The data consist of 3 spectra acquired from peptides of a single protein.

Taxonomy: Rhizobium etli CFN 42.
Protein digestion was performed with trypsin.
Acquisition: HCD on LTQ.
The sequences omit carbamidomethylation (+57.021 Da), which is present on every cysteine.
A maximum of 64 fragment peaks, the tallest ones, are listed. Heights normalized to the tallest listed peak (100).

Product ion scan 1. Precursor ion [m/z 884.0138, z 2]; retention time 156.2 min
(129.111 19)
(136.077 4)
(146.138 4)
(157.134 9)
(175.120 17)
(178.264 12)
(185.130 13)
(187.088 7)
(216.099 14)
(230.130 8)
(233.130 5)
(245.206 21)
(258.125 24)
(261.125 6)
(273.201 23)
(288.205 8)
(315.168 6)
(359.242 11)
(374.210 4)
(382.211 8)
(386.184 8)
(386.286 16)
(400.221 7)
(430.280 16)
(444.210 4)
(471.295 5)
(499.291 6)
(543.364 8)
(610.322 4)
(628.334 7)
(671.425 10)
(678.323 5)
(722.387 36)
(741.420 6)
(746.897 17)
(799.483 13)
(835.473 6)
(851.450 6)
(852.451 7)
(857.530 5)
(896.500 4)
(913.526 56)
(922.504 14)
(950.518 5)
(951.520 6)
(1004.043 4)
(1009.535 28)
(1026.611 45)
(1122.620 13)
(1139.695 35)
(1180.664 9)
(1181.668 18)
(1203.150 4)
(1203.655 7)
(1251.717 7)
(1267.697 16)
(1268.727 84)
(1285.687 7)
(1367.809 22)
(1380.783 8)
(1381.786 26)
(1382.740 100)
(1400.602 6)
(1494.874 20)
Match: ALSQVELLNQQIAALR (near certain, 99%)
Peaks accounted for: 175.120 y1, 288.205 y2, 359.242 y3, 430.280 y4, 543.364 y5, 671.425 y6, 799.483 y7, 913.526 y8, 1026.611 y9, 1139.695 y10, 1367.809 y12, 185.130 b2, 400.221 b4, 499.291 b5, 628.334 b6, 741.420 b7, 896.500 y8-NH3, 1251.717 y11-NH3, 382.211 b4-H2O, 610.322 b6-H2O, 951.520 b9-NH3, 157.134 a2, 471.295 a5, 216.099 internal SQ, 315.168 internal SQV, 444.210 internal SQVE
Likely also present: AWQPYLSSIPSSYLR, charge 2, m/z 884.46; its peaks: 258.125 b2, 386.184 b3, 722.387 y6, 835.473 y7, 922.504 y8, 1009.535 y9, 1122.620 y10, 1285.687 y11, 1382.740 y12

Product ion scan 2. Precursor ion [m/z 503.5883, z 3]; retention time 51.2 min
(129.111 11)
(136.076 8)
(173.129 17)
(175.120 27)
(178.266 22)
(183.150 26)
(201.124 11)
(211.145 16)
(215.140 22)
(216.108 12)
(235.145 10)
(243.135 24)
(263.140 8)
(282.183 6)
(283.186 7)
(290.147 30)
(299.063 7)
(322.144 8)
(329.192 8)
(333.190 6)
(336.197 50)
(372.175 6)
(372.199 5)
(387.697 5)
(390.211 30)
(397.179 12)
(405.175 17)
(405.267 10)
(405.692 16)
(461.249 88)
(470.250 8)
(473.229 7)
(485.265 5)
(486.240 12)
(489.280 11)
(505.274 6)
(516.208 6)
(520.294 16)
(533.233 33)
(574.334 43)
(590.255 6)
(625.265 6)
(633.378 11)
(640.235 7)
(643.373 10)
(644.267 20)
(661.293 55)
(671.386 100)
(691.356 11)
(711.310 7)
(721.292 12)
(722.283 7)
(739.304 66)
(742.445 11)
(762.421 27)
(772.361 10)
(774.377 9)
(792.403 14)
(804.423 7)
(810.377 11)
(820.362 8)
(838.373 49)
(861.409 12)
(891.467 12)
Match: VDGHTDNVPLAGTGR (near certain, 99%)
Peaks accounted for: 175.120 y1, 333.190 y3, 390.211 y4, 461.249 y5, 574.334 y6, 671.386 y7, 336.197 y7^2, 625.265 b6, 739.304 b7, 838.373 b8, 372.199 y4-H2O, 721.292 b7-H2O, 722.283 b7-NH3, 820.362 b8-H2O, 711.310 a7, 810.377 a8, 183.150 internal PL-CO, 211.145 internal PL, 282.183 internal PLA

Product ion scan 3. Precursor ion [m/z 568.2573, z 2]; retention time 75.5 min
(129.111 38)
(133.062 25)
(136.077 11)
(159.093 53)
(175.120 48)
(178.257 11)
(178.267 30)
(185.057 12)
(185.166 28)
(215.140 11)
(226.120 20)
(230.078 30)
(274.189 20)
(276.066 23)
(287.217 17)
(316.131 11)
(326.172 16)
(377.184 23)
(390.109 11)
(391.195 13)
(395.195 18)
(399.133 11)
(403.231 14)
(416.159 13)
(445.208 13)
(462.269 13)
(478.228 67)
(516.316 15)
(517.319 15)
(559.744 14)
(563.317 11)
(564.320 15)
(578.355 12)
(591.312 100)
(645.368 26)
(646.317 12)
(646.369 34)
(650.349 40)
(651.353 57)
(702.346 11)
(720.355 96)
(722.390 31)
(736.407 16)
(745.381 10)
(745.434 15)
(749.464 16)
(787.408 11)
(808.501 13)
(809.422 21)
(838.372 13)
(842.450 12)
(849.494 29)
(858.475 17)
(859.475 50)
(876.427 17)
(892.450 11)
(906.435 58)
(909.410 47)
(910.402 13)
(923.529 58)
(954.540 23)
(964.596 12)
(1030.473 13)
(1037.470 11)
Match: DNWELSSER (near certain, 99%)
Peaks accounted for: 175.120 y1, 391.195 y3, 478.228 y4, 591.312 y5, 720.355 y6, 906.435 y7, 230.078 b2, 416.159 b3, 702.346 y6-H2O, 445.208 y7-NH3^2, 399.133 b3-NH3, 559.744 prec-NH3^2, 159.093 imm. W
Likely also present: DCNVEIEVR, charge 2, m/z 567.27; its peaks: 274.189 y2, 276.066 b2, 390.109 b3, 403.231 y3, 516.316 y4, 858.475 y7

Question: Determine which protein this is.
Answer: Probable outer membrane protein (RHE_CH03512, Q2K4G8).

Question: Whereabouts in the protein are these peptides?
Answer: ALSQVELLNQQIAALR (135-150), VDGHTDNVPLAGTGR (267-281), DNWELSSER (284-292).

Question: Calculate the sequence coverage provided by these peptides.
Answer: 40 of 343 residues, which is 12%.